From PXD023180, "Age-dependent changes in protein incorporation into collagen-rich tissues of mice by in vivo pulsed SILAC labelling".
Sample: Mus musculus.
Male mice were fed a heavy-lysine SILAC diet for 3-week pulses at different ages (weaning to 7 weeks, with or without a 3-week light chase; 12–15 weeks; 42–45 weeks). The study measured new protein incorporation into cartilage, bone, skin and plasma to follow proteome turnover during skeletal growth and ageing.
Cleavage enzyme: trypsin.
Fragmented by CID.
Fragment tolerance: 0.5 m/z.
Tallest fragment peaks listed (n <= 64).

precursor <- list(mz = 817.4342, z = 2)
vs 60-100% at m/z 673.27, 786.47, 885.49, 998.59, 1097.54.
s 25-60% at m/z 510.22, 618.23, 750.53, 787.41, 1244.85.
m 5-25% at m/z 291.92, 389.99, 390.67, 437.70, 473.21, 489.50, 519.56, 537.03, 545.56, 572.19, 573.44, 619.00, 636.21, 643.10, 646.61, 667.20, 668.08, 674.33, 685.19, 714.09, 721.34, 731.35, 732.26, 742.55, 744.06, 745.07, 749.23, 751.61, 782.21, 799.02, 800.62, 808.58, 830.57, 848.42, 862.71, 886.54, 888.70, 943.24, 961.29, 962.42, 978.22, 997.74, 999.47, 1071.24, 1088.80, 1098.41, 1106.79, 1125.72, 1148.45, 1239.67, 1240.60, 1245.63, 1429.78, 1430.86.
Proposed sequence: GM(ox)GGAFVLVLYDEIK(+6)
Probability: 99%
Elemental formula: C69[13C]6H118N16O22S | Error: +0.6 ppm | Backbone bonds with an ion: 9 of 14 | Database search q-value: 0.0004
Fragment assignments: {"389.99": "b5+", "510.22": "y4+", "537.03": "b6+", "618.23": "b7-H2O+", "636.21": "b7+", "673.27": "y5+", "674.33": "y5+ M+1", "731.35": "b8-H2O+", "732.26": "b8-H2O+ M+1", "749.23": "b8+", "786.47": "y6+", "787.41": "y6+ M+1", "808.58": "parent-H2O++", "848.42": "b9+", "885.49": "y7+", "886.54": "y7+ M+1", "998.59": "y8+", "999.47": "y8+ M+1", "1097.54": "y9+", "1098.41": "y9+ M+1", "1239.67": "b12+", "1240.60": "b12+ M+1", "1244.85": "y10+", "1429.78": "y13+", "1430.86": "y13+ M+1"}